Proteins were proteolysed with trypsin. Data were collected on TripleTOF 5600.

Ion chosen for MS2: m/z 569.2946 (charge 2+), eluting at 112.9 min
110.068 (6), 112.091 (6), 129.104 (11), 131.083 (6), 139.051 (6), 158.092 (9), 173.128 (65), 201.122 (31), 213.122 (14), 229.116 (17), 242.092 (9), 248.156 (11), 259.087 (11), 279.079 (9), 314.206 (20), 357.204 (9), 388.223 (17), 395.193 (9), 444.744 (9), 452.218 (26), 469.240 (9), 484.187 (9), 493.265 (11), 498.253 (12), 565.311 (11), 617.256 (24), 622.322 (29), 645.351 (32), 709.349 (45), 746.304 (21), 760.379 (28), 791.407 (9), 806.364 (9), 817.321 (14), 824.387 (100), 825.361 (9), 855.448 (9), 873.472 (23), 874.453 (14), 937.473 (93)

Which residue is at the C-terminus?
That is lysine (K).

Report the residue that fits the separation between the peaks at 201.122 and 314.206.
Gap 113.084: leucine or isoleucine (L/I), residue mass 113.084.

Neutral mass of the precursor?
Multiplying (m/z − 1.00728) by 2 gives a neutral mass of 1136.575 Da.

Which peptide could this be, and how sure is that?
* SIIDSGIGM(+15.99)TK (secure, 99%)

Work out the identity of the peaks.
824.39 [y8], 937.47 [y9], 173.13 [a2], 709.35 [y7], 201.12 [b2], 622.32 [y6], 760.38 [y8-CH4SO], 452.22 [y4], 873.47 [y9-CH4SO], 314.21 [b3], 229.12 [internal-ID], 498.25 [b5-H2O], 129.10 [y1-H2O], 565.31 [y5], 395.19 [y3], 469.24 [y9 2+], 806.36 [y8-H2O]

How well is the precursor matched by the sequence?
Calc. m/z 569.2946, error -0.1 ppm.